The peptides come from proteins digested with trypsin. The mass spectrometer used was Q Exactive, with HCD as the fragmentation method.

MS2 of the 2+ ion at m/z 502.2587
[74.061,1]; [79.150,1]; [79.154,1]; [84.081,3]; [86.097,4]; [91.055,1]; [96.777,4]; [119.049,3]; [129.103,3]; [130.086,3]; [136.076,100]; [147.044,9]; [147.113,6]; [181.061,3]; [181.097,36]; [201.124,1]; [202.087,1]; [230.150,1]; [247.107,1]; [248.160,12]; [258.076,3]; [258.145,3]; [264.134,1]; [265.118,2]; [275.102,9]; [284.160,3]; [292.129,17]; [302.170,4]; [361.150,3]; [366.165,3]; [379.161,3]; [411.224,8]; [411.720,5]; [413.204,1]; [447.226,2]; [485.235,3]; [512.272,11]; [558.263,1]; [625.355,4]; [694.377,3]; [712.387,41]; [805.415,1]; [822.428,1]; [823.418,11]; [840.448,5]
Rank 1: YQSITYTK [near certain, 99%]
Formula: C46H70N10O15 | Calculated monoisotopic mass: 1002.5022 Da | Order taken from the database: none
Labelled peaks: 136.076 (immonium Y); 712.387 (y6); 292.129 (b2); 248.160 (y2); 823.418 (y7-NH3); 512.272 (y4); 275.102 (b2-NH3); 411.224 (y3); 147.113 (y1); 411.720 (y7-H2O 2+); 840.448 (y7); 625.355 (y5); 302.170 (SIT internal); 86.097 (immonium L/I); 129.103 (y1-H2O); 361.150 (b3-H2O); 694.377 (y6-H2O); 130.086 (y1-NH3); 284.160 (SIT-H2O internal); 379.161 (b3); 366.165 (TYT internal); 84.081 (immonium K-NH3); 265.118 (TY internal); 822.428 (y7-H2O); 201.124 (SI internal); 230.150 (y2-H2O); 247.107 (TY-H2O internal); 74.061 (immonium T); 264.134 (a2)